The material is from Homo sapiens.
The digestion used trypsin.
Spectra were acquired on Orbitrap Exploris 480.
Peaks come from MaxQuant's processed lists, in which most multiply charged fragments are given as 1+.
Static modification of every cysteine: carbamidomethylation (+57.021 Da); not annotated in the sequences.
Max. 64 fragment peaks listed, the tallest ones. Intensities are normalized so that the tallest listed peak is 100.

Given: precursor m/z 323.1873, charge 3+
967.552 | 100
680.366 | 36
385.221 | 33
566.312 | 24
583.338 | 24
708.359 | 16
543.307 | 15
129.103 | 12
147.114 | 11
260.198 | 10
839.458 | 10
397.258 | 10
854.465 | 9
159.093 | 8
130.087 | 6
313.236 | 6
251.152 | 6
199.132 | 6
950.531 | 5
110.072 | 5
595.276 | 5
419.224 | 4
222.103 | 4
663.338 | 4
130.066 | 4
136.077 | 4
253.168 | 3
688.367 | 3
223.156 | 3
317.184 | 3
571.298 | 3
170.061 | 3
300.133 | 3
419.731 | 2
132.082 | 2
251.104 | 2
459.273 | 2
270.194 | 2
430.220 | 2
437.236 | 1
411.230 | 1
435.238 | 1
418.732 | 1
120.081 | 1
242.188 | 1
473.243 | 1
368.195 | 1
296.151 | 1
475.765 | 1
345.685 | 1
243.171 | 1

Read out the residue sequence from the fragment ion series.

Taking the precursor at m/z 323.1873 with its charge of 3+, we get a neutral mass of 966.540 Da.

y series from the C-terminal end, starting value H2O + H+ (19.018):
y1 147.114: +128.096 = K
y2 260.198: +113.084 = L/I
y3 397.258: +137.060 = H
y4 583.338: +186.080 = W
y6 854.465: +271.127 = maybe D + R; order not shown
Last y ion to whole peptide (MH+): 113.08 = L/I

Stepping through the b ions from the N-terminus, beginning from a proton (1.007):
b2 270.194: +269.187 = maybe L/I + R; order not shown
b3 385.221: +115.027 = D
b4 571.298: +186.077 = W
b5 708.359: +137.061 = H
Subtracting water and the last b ion from MH+: 241.18 = maybe K + L/I; order not shown

From b 270.194, y 854.465 and the neutral mass: 156.10 = R

Answer: the peptide is IRDWHLK, with calculated mass 966.540 Da. These steps cannot tell L from I.

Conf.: 0.99
Ions assigned:
967.55: p
680.37: a5
385.22: b3
566.31: y4-NH3
583.34: y4
708.36: b5
543.31: a4
129.10: y1-H2O
147.11: y1
260.20: y2
397.26: y3
854.47: y6
159.09: immonium W
130.09: y1-NH3
251.15: int(HL)
199.13: y3 2+
110.07: immonium H
595.28: int(RDWH)
419.22: y6-NH3 2+
253.17: b2-NH3
223.16: int(HL-CO)
317.18: p-H2O 3+
571.30: b4
270.19: b2
411.23: b6 2+
418.73: y6-H2O 2+
242.19: y2-H2O
368.20: b3-NH3
243.17: y2-NH3